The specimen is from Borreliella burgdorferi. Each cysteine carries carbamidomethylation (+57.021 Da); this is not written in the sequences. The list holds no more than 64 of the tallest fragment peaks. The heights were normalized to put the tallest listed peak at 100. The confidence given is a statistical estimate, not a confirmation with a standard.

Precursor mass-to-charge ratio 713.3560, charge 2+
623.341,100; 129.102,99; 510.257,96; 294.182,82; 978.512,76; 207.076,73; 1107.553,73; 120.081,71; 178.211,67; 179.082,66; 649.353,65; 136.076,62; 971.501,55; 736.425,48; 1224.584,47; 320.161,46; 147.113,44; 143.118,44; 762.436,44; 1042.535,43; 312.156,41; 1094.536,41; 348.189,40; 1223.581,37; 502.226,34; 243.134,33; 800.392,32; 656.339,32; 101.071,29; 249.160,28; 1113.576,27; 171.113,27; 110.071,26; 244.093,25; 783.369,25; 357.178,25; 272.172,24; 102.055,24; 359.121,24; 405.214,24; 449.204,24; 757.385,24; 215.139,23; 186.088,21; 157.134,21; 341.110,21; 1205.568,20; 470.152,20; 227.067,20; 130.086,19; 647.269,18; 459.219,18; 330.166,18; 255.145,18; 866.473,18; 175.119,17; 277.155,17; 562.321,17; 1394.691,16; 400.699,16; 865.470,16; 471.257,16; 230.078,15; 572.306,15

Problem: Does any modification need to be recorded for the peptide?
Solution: Yes, report acetylation on the N-terminus.

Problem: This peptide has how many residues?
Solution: A total of 12 residues.

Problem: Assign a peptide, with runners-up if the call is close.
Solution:
1) (+42.01)-YLESEISTINSK [high, 90%]

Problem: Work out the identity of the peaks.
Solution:
102.055	immonium E
129.102	y1-H2O
130.086	y1-NH3
136.076	immonium Y
147.113	y1
348.189	y3
562.321	y5
649.353	y6
762.436	y7
978.512	y9
1107.553	y10

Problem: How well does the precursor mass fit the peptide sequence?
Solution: Error in ppm: -4.2 (calculated m/z 713.3590).